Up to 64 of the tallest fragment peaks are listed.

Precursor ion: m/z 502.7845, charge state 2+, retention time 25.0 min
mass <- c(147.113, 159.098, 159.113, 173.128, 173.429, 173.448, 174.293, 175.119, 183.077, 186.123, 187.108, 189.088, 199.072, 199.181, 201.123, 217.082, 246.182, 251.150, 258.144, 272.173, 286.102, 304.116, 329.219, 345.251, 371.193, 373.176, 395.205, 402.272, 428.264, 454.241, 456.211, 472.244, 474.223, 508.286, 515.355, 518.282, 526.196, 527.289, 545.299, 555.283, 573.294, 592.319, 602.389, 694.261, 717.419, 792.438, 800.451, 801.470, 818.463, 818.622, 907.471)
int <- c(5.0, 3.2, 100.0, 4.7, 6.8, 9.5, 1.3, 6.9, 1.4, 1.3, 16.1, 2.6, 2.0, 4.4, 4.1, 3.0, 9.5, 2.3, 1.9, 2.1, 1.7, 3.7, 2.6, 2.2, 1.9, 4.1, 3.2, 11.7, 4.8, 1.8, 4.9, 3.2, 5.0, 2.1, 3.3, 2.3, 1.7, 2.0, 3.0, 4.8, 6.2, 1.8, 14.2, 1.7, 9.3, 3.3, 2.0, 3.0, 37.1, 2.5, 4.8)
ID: SVTDSLGVVK (secure, 99%)
Modifications: none | Elemental formula: C43H77N11O16 | Error: -0.5 ppm | Bonds covered: 8 of 9 | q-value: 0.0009 | From protein: Tryptophan--tRNA ligase (trpS, Q182U4) | Species: Clostridioides difficile | Observed mass: 1003.554 Da
Interpreted peaks: y1 (147.113) | a2 (159.113) | VT-CO internal (173.128) | b2 (187.108) | TD-CO internal (189.088) | TD-H2O internal (199.072) | VT internal (201.123) | TD internal (217.082) | y2 (246.182) | SLG internal (258.144) | TDS-H2O internal (286.102) | TDS internal (304.116) | y3 (345.251) | DSLG internal (373.176) | y4 (402.272) | y5 (515.355) | y6 (602.389) | y7 (717.419) | y8-H2O (800.451) | y8 (818.463)

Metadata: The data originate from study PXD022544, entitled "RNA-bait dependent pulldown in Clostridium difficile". Sample origin: Clostridioides difficile 630. Sample details: strain: 630; material: cell lysate; extract: RNA-bait pull-down eluate (streptavidin beads). Proteolysis: trypsin. Which instrument and fragmentation? Orbitrap Fusion and HCD.